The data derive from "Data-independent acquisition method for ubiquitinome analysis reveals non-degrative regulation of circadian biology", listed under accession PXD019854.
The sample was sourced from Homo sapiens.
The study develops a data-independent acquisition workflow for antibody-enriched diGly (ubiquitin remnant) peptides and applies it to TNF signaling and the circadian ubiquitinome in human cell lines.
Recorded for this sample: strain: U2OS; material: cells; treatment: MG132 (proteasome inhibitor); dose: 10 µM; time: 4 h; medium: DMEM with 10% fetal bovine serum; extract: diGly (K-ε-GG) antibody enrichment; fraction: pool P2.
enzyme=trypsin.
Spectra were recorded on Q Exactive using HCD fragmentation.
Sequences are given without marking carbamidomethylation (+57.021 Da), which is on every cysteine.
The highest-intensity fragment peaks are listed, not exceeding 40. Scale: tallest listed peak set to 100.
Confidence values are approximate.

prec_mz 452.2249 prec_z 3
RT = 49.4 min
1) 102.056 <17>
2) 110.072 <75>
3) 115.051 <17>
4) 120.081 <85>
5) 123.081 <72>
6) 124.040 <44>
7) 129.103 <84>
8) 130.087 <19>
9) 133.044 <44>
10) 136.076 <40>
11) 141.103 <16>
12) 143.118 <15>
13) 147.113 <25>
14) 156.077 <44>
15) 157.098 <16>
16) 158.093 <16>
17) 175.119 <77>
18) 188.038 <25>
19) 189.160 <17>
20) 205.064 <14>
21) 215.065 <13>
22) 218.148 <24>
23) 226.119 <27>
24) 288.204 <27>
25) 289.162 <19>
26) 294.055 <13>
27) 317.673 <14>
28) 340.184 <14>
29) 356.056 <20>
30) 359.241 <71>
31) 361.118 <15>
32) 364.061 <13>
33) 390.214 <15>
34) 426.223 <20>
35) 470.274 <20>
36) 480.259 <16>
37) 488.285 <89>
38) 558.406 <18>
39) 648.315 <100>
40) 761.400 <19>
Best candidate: GM(+15.99)K(+114.04)FLCEALR
Match confidence: 0.99
Elemental formula: C57H95N17O17S2
Intensity explained: 45%
Cleavages seen: 7 of 9
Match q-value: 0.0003
From protein: NACHT, LRR and PYD domains-containing protein 2 (NLRP2, Q9NX02)
Residues: 941-950
Measured neutral mass: 1353.653 Da
Peak annotations: 102.06: imm. E, 120.08: imm. F, 133.04: imm. C(cam), 158.09: y1-NH3, 175.12: y1, 205.06: b2, 288.20: y2, 359.24: y3, 361.12: internal CEA, 470.27: y4-H2O, 488.29: y4, 648.32: y5, 761.40: y6